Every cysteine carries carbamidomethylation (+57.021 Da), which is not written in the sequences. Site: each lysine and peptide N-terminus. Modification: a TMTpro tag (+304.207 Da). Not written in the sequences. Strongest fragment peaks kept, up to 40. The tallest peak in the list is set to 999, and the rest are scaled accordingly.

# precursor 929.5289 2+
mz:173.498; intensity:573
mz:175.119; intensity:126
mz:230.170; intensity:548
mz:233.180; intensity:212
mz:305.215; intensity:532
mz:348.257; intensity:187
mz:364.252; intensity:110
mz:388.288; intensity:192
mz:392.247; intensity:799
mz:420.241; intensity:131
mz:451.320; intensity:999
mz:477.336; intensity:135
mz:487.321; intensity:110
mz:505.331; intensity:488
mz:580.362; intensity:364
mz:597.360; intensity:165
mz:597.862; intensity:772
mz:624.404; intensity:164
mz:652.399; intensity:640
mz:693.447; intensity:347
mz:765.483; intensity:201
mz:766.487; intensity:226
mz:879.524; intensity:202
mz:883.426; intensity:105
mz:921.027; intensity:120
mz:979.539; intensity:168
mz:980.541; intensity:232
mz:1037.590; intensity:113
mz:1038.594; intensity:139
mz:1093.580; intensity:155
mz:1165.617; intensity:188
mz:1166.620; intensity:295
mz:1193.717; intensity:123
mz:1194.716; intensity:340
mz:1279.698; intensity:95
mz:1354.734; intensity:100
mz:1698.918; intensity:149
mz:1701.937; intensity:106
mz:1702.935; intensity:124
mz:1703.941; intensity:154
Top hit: SLFLNGNDIEK
ID confidence: 99%
Also possible: none
Elemental formula: C71[13C]14H138N16[15N]4O25 | Calculated monoisotopic mass: 1857.0493 Da | Bond coverage: 8 of 10 | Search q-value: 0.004 | From protein: SLIT and NTRK-like family, member 3 (Slitrk3, D4A062) | Residues: 460-470 | Order not shown by the fragments: G6-D8
Ions assigned:
mz:173.498; intensity:573; assignment:unknown
mz:175.119; intensity:126; assignment:unknown
mz:230.170; intensity:548; assignment:unknown
mz:233.180; intensity:212; assignment:unknown
mz:305.215; intensity:532; assignment:whole tag
mz:348.257; intensity:187; assignment:unknown
mz:364.252; intensity:110; assignment:a1
mz:388.288; intensity:192; assignment:unknown
mz:392.247; intensity:799; assignment:b1
mz:420.241; intensity:131; assignment:unknown
mz:451.320; intensity:999; assignment:y1
mz:477.336; intensity:135; assignment:a2
mz:487.321; intensity:110; assignment:b2-H2O
mz:505.331; intensity:488; assignment:b2
mz:580.362; intensity:364; assignment:y2
mz:597.360; intensity:165; assignment:unknown
mz:597.862; intensity:772; assignment:unknown
mz:624.404; intensity:164; assignment:a3
mz:652.399; intensity:640; assignment:b3
mz:693.447; intensity:347; assignment:y3
mz:765.483; intensity:201; assignment:b4
mz:766.487; intensity:226; assignment:unknown
mz:879.524; intensity:202; assignment:b5
mz:883.426; intensity:105; assignment:unknown
mz:921.027; intensity:120; assignment:precursor-NH3 2+
mz:979.539; intensity:168; assignment:y6
mz:980.541; intensity:232; assignment:unknown
mz:1037.590; intensity:113; assignment:unknown
mz:1038.594; intensity:139; assignment:unknown
mz:1093.580; intensity:155; assignment:y7
mz:1165.617; intensity:188; assignment:b8
mz:1166.620; intensity:295; assignment:unknown
mz:1193.717; intensity:123; assignment:unknown
mz:1194.716; intensity:340; assignment:unknown
mz:1279.698; intensity:95; assignment:unknown
mz:1354.734; intensity:100; assignment:unknown
mz:1698.918; intensity:149; assignment:unknown
mz:1701.937; intensity:106; assignment:unknown
mz:1702.935; intensity:124; assignment:unknown
mz:1703.941; intensity:154; assignment:unknown

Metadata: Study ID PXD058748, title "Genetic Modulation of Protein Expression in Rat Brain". Species: Rattus norvegicus. Recorded for this sample: material: whole brain. Proteins were cut into peptides with trypsin. Setup: Orbitrap Fusion, HCD.